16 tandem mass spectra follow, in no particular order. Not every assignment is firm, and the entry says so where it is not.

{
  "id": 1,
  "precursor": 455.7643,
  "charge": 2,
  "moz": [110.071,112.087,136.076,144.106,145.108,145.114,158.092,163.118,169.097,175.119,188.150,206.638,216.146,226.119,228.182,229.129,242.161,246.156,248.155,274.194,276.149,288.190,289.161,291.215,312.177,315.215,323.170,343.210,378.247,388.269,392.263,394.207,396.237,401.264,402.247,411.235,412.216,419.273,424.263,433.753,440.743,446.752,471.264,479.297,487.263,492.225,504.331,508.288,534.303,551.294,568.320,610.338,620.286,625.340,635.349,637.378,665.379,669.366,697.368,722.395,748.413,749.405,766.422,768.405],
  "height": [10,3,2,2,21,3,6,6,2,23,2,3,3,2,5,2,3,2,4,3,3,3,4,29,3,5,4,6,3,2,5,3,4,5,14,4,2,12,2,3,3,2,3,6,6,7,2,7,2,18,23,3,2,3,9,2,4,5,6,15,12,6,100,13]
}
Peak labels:
| m/z | ion |
|---|---|
| 175.119 | y(1) |
| 246.156 | y(2) |
| 343.210 | y(3) |
| 471.264 | b(4) |
| 568.320 | b(5) |
| 665.379 | b(6) |
| 158.092 | y(1)-NH3 |
| 229.129 | y(2)-NH3 |
| 637.378 | a(6) |
| 446.752 | precursor-H2O++ |
| 112.087 | imm(R-NH3) |
| 145.108 | whole tag |
Peptide call: (+144.10)-SAAPPPAR (prob. 0.45); alternatively (+144.10)-PTPPQAR (prob. 0.15)
More than one peptide fits the precursor and some of the fragments.
Observed mass: 909.514 Da

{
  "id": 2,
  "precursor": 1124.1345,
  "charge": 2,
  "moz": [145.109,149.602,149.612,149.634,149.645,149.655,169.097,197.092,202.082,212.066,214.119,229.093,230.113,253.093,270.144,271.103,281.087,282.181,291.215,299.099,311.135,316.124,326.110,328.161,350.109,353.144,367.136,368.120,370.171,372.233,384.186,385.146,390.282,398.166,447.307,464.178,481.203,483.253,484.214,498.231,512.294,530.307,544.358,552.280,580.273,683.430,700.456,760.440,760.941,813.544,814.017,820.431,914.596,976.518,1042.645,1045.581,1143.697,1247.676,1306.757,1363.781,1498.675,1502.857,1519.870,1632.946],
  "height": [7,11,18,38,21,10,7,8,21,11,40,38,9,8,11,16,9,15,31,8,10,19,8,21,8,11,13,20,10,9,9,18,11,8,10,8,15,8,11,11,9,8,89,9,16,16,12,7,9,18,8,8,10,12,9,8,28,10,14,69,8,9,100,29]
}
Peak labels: -
Peptide call: unassigned
Observed mass: 2246.254 Da

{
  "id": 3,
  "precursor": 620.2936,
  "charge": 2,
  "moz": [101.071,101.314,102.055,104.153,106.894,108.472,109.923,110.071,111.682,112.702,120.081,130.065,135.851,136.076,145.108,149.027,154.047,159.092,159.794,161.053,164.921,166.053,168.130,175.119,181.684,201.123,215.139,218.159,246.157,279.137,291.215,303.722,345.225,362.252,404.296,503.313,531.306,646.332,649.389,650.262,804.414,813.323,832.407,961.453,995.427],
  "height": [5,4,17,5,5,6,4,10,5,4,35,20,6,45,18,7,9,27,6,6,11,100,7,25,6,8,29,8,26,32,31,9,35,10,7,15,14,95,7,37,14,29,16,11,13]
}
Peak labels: -
Peptide call: no peptide assigned
Observed mass: 1238.573 Da

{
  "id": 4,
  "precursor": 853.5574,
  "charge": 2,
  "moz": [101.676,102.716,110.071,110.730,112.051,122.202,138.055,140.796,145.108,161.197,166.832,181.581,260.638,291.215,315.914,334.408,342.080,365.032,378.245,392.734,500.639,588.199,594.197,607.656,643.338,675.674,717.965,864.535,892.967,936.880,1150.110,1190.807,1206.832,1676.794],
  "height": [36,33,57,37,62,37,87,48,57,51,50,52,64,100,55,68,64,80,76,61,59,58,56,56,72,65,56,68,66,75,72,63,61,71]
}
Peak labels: -
Peptide call: not identified
Observed mass: 1705.100 Da

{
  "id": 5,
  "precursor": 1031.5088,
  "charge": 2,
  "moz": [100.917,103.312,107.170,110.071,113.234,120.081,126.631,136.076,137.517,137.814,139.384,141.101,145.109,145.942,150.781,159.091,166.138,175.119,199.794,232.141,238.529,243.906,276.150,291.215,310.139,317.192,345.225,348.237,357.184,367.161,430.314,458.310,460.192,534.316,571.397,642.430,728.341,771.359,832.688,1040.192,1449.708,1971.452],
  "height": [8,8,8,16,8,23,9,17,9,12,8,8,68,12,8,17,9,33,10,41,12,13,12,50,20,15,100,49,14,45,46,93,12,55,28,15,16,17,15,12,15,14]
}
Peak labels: -
Peptide call: no reliable match
Observed mass: 2061.003 Da

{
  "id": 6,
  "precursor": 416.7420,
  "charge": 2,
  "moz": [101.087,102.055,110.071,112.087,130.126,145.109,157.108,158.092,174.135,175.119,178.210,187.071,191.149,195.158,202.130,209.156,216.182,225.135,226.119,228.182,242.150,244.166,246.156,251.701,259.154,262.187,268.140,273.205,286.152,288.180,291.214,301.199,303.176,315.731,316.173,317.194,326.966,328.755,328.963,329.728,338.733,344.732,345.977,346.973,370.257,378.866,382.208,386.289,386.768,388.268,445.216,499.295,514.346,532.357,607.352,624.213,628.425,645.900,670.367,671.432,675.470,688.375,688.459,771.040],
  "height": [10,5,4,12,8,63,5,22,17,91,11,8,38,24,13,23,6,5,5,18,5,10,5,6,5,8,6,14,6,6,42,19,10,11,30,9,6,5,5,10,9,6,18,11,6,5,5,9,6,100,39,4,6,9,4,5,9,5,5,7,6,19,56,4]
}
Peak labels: -
Peptide call: none found
Observed mass: 831.469 Da

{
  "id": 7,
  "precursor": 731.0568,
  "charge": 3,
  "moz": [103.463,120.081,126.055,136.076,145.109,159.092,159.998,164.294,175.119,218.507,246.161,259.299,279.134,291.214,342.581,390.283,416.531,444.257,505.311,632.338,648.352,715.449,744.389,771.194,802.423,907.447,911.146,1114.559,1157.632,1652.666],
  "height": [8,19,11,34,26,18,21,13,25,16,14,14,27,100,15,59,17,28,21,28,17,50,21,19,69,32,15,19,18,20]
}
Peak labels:
| m/z | ion |
|---|---|
| 291.214 | y(1) |
| 390.283 | y(2) |
| 505.311 | y(3) |
| 715.449 | y(5) |
| 444.257 | b(3) |
| 802.423 | b(6) |
| 1114.559 | b(9)-NH3 |
| 120.081 | imm(F) |
| 145.109 | whole tag |
Peptide call: (+144.10)-LEGPFNIESVMDPIDVK(+144.10) (prob. 0.90)
Chemical formula: C93[13C]6H159N21[15N]2O30S
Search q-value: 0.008
Observed mass: 2190.149 Da

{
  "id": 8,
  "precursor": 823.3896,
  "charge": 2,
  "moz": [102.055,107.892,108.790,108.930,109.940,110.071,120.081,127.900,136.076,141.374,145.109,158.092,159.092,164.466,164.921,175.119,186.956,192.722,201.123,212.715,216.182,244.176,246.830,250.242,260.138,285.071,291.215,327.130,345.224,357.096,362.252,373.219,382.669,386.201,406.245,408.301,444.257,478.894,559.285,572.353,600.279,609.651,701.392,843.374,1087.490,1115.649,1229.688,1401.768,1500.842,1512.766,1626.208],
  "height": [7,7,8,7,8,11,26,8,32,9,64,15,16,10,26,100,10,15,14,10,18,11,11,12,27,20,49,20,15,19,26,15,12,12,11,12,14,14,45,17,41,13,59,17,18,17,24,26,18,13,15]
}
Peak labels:
| m/z | ion |
|---|---|
| 175.119 | y(1) |
| 600.279 | y(4) |
| 843.374 | y(6) |
| 1087.490 | y(8) |
| 260.138 | b(1) |
| 444.257 | b(3) |
| 559.285 | b(4) |
| 158.092 | y(1)-NH3 |
| 120.081 | imm(F) |
| 136.076 | imm(Y) |
| 145.109 | whole tag |
Peptide call: (+144.10)-DALDMLQDFYDR (prob. 0.65)
Observed mass: 1644.765 Da

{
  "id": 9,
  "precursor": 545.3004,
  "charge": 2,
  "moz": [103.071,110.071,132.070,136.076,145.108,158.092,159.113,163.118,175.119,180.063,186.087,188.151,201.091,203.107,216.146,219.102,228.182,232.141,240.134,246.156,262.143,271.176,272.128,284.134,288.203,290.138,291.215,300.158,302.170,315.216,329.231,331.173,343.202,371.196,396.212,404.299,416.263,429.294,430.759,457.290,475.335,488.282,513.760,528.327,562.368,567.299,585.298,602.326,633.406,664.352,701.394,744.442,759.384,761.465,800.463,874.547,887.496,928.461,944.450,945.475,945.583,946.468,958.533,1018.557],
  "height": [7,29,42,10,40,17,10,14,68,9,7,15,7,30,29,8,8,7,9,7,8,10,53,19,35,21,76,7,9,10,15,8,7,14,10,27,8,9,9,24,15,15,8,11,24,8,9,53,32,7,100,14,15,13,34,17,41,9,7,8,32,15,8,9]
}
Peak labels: -
Peptide call: not identified
Observed mass: 1088.586 Da

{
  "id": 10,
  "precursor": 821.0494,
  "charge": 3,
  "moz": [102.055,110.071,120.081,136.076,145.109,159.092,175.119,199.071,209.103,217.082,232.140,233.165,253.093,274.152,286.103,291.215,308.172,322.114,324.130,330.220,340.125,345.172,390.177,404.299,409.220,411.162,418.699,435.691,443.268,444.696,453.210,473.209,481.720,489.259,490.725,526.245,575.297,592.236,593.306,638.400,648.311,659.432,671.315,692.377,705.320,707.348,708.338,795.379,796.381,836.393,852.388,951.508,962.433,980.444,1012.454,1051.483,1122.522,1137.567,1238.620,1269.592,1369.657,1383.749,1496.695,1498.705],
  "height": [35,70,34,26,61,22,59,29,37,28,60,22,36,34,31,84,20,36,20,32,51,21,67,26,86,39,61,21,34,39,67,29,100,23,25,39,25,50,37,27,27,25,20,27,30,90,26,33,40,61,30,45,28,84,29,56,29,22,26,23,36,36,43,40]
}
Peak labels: -
Peptide call: unassigned
Observed mass: 2460.126 Da

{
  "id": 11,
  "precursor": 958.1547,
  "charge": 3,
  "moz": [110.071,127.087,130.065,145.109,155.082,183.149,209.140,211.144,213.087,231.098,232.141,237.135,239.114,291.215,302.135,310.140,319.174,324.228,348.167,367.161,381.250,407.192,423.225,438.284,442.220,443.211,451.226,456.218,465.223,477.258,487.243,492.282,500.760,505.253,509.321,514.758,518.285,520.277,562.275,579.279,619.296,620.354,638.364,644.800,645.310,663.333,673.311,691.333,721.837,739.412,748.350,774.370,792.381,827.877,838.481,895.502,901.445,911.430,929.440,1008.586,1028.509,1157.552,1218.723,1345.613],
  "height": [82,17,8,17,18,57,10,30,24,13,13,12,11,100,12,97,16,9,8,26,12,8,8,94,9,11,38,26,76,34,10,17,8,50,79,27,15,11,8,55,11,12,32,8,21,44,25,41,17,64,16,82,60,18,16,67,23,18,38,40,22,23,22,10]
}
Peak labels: -
Peptide call: no confident match
Observed mass: 2871.442 Da

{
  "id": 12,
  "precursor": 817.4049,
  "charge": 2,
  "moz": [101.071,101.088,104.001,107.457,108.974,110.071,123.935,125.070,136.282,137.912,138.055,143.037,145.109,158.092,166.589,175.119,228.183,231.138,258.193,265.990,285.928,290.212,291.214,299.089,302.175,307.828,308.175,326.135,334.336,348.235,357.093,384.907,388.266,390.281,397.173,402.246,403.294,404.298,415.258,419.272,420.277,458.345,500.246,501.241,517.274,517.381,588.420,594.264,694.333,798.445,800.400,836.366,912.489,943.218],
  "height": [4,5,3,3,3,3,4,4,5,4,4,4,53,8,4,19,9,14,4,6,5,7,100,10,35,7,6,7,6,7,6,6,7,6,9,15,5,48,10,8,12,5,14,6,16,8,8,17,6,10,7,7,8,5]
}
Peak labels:
| m/z | ion |
|---|---|
| 175.119 | y(1) |
| 517.274 | y(5) |
| 798.445 | y(8) |
| 912.489 | y(9) |
| 308.175 | b(1) |
| 594.264 | b(4) |
| 836.366 | b(6) |
| 158.092 | y(1)-NH3 |
| 500.246 | y(5)-NH3 |
| 101.071 | imm(Q) |
| 145.109 | whole tag |
Peptide call: (+144.10)-YGNDQNPLAPSTGR (prob. 0.85)
Chemical formula: C66[13C]3H108N21[15N]O24
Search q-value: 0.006
Observed mass: 1632.795 Da

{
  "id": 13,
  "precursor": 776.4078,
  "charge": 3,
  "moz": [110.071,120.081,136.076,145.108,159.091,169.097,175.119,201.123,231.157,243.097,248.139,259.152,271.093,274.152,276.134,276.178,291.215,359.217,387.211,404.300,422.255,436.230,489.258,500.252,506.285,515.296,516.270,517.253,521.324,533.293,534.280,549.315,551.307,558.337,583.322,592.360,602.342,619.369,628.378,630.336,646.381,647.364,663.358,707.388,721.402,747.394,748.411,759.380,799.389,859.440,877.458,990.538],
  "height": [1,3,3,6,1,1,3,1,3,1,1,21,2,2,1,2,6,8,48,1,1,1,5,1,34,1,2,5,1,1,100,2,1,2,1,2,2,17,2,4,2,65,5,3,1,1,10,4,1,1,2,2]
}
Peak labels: -
Peptide call: unassigned
Observed mass: 2326.202 Da

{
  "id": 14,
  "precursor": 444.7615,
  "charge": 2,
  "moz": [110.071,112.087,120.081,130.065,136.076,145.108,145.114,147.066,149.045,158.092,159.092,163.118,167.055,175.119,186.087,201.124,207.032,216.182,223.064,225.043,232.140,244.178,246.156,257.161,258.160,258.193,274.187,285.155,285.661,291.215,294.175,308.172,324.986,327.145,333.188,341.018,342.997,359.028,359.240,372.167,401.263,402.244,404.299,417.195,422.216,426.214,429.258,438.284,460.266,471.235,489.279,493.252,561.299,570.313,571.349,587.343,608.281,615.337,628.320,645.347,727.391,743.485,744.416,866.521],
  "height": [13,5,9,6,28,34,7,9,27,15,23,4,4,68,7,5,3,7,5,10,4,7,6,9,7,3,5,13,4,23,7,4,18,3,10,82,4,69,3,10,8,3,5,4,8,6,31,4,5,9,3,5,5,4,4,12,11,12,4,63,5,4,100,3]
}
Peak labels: -
Peptide call: no peptide assigned
Observed mass: 887.508 Da

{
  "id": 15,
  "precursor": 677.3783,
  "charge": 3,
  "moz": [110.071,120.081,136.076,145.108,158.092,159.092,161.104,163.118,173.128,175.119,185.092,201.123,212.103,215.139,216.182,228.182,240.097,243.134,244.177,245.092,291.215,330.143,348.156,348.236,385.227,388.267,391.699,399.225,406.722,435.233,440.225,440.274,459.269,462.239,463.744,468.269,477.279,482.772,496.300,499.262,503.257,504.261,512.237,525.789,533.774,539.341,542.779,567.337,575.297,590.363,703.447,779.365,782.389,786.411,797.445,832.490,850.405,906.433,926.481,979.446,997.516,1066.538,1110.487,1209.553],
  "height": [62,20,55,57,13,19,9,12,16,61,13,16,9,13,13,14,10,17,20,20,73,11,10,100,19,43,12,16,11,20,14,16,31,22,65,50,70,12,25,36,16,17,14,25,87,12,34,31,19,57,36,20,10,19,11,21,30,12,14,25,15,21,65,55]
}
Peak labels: -
Peptide call: no reliable match
Observed mass: 2029.113 Da

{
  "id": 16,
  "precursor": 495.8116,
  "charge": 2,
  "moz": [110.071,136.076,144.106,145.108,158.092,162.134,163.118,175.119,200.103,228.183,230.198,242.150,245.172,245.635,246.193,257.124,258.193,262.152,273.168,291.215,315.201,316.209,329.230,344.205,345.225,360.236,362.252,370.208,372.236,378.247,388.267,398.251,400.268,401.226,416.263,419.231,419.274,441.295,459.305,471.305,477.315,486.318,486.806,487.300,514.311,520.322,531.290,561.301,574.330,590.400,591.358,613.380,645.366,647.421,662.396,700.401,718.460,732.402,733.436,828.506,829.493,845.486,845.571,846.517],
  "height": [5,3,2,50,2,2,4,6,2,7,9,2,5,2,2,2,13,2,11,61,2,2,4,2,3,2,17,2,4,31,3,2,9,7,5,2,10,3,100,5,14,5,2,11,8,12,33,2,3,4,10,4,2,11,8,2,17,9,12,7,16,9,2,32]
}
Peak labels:
| m/z | ion |
|---|---|
| 291.215 | y(1) |
| 362.252 | y(2) |
| 419.274 | y(3) |
| 520.322 | y(4) |
| 591.358 | y(5) |
| 662.396 | y(6) |
| 733.436 | y(7) |
| 258.193 | b(1) |
| 329.230 | b(2) |
| 400.268 | b(3) |
| 471.305 | b(4) |
| 345.225 | y(2)-NH3 |
| 574.330 | y(5)-NH3 |
| 645.366 | y(6)-NH3 |
| 230.198 | a(1) |
| 486.806 | precursor-H2O++ |
| 487.300 | precursor-NH3++ |
| 145.108 | whole tag |
Peptide call: (+144.10)-LAAATGAK(+144.10) (prob. 0.95)
Chemical formula: C38[13C]6H79N11[15N]2O12
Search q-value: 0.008
Observed mass: 989.609 Da

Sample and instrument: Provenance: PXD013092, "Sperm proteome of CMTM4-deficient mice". The material is from Mus musculus. Sample conditions: material: sperm; itraq mix: Cmtm4 knockout and wild type. Proteins were subjected to digestion with trypsin. Measured on Q Exactive.